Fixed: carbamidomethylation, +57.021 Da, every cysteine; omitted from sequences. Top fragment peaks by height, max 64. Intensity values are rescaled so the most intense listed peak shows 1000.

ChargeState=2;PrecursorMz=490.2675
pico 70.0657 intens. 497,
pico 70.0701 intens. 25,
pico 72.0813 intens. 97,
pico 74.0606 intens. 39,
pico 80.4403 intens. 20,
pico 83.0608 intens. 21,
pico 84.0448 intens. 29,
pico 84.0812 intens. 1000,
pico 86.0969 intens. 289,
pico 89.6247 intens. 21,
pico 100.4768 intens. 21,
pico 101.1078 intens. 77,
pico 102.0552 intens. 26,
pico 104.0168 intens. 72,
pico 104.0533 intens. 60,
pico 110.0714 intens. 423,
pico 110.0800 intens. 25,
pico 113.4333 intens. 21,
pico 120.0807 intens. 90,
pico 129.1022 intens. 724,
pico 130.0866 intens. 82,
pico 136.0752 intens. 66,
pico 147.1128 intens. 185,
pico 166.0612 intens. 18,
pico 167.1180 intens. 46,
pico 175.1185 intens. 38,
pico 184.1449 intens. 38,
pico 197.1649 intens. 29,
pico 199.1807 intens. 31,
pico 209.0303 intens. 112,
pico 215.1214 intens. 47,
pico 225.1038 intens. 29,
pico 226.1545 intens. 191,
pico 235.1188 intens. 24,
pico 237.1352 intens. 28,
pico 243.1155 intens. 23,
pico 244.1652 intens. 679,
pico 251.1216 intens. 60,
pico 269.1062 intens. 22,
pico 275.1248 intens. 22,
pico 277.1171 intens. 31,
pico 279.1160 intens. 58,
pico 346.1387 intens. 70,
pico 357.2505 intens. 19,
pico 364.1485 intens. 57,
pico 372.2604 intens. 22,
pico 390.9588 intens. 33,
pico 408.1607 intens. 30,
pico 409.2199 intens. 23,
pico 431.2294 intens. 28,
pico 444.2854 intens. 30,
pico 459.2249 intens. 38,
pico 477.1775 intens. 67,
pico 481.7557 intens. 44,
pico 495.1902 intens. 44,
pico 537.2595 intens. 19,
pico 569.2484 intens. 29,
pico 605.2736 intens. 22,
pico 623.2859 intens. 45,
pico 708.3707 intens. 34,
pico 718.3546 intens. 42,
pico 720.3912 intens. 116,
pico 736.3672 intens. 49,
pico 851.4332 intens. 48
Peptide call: KMFESIPK [99%]
Modified residues: none
Precursor mass error: -0.4 ppm
Matched intensity: 73%
Bond coverage: 6 of 7
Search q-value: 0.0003
Neutral mass: 978.520 Da
Order taken from the database: F3-E4
Fragment assignments: 70.0657 -> immonium P, 84.0448 -> immonium E-H2O, 84.0812 -> immonium K-NH3, 86.0969 -> immonium L/I, 101.1078 -> a1, 102.0552 -> immonium E, 104.0533 -> immonium M, 120.0807 -> immonium F, 129.1022 -> y1-H2O, 130.0866 -> y1-NH3, 147.1128 -> y1, 226.1545 -> y2-H2O, 243.1155 -> b2-NH3, 244.1652 -> y2, 346.1387 -> internal-FES-H2O, 357.2505 -> y3, 364.1485 -> internal-FES, 408.1607 -> internal-MFE, 444.2854 -> y4, 481.7557 -> precursor-NH3²⁺, 495.1902 -> internal-MFES, 605.2736 -> b5-H2O, 623.2859 -> b5, 708.3707 -> a6, 718.3546 -> b6-H2O, 720.3912 -> y6, 736.3672 -> b6, 851.4332 -> y7

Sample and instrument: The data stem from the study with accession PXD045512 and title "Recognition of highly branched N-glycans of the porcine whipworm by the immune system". In terms of species, the sample is from Trichuris suis. SDS-PAGE band excised, reduced, alkylated, in-gel trypsin digestion; nano-LC on Acclaim PepMap C18 (25 cm) with acetonitrile/formic acid gradient; Q Exactive HF Orbitrap, positive mode, top-10 HCD data-dependent acquisition. Enzymatic digestion was performed using trypsin.